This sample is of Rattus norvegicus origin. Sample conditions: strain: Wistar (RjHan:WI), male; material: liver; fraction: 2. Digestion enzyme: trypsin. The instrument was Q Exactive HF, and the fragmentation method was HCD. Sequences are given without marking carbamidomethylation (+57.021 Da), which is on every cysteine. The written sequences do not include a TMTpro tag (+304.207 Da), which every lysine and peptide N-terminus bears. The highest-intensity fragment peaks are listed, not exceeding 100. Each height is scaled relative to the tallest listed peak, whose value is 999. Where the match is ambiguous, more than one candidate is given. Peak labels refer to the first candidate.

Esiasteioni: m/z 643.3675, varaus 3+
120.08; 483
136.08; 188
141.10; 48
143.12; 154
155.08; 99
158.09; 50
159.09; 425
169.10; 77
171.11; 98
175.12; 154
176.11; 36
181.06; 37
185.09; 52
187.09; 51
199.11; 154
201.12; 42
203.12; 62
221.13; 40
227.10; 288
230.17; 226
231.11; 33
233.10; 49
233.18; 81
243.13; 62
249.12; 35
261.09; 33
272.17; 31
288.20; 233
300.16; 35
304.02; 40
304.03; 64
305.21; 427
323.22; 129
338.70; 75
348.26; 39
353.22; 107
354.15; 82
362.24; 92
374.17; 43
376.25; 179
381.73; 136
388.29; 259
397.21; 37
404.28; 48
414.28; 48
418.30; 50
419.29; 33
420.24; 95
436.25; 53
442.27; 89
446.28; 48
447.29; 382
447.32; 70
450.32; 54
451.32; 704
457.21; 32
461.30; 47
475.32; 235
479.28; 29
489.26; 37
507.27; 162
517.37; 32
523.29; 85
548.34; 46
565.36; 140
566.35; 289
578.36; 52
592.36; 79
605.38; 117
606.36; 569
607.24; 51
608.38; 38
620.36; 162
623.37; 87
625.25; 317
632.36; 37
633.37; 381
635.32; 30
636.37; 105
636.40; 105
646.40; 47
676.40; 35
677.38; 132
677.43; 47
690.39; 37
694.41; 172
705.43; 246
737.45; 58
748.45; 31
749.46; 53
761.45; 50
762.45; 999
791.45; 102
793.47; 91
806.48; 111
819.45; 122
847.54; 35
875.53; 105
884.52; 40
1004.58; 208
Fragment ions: 451.32 is y1 +K; 566.35 is y2 +D; 694.41 is y3 +Q; 793.47 is y4 +V; 362.24 is b1 +G; 475.32 is b2 +L; 606.36 is b3 +M; 705.43 is b4 +V; 762.45 is b5 +G; 875.53 is b6 +I; 1004.58 is b7 +E; 548.34 is y2-H2O; 676.40 is y3-H2O; 677.38 is y3-NH3; 338.70 is y3-H2O++; 447.32 is a2; 578.36 is a3; 677.43 is a4; 847.54 is a6; 300.16 is internal GIE; 305.21 is tag ion
Peptide: GLMVGIEMVQDK
P(correct): 99%
Formula: C72[13C]14H148N16[15N]4O24S2 | Precursor mass error: +2.0 ppm | Share of listed intensity explained: 37% | Backbone bonds with an ion: 11 of 11 | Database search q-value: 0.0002 | Taxon: Rattus norvegicus
Probably mixed in: AAWWPEFTANK (3+, m/z 643.69): 447.29 is b2; 565.36 is y2; 633.37 is b3; 636.40 is y3; 737.45 is y4; 819.45 is b4; 884.52 is y5